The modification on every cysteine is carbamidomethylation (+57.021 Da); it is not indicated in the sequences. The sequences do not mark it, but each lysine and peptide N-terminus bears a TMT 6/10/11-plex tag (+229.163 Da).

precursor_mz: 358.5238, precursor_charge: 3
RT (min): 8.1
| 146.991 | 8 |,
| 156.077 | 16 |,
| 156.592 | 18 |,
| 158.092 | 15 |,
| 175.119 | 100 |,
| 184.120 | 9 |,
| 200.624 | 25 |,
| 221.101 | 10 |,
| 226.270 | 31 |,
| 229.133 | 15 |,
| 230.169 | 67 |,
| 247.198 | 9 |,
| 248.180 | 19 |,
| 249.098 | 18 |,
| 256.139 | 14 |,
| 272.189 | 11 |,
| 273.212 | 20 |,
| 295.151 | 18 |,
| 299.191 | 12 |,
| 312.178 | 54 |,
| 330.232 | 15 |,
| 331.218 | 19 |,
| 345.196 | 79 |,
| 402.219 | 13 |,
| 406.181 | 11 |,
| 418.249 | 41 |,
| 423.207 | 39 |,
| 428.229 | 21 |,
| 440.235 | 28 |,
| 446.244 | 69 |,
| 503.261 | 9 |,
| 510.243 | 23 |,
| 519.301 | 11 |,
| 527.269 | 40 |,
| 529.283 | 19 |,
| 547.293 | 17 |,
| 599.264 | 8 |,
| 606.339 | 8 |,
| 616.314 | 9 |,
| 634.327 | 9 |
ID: DTTSQHR
Estimated probability: 0.99
Modifications: only the fixed ones | Molecular formula: C40[13C]4H73N14[15N]O16 | Precursor mass error: +2.9 ppm | Bond coverage: 6 of 6 | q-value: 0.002 | Neutral mass: 1072.550 Da
Fragment ions: 175.119 y1+, 312.178 y2+, 156.592 y2++, 440.235 y3+, 527.269 y4+, 345.196 b1+, 446.244 b2+, 547.293 b3+, 634.327 b4+, 158.092 y1-NH3+, 295.151 y2-NH3+, 423.207 y3-NH3+, 510.243 y4-NH3+, 428.229 b2-H2O+, 529.283 b3-H2O+, 616.314 b4-H2O+, 418.249 a2+, 519.301 a3+, 230.169 intact tag

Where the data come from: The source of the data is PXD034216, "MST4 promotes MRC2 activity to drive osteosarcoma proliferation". The material is from Homo sapiens. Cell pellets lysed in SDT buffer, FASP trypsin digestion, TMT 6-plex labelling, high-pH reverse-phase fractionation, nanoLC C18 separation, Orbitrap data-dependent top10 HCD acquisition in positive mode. Experimental condition: strain: SaOS-2; material: osteosarcoma cells; tmt mix: MST4 overexpression and empty vector control, three replicates each. Enzyme: trypsin. Peptides were fragmented with HCD and the spectra were recorded on Orbitrap Fusion.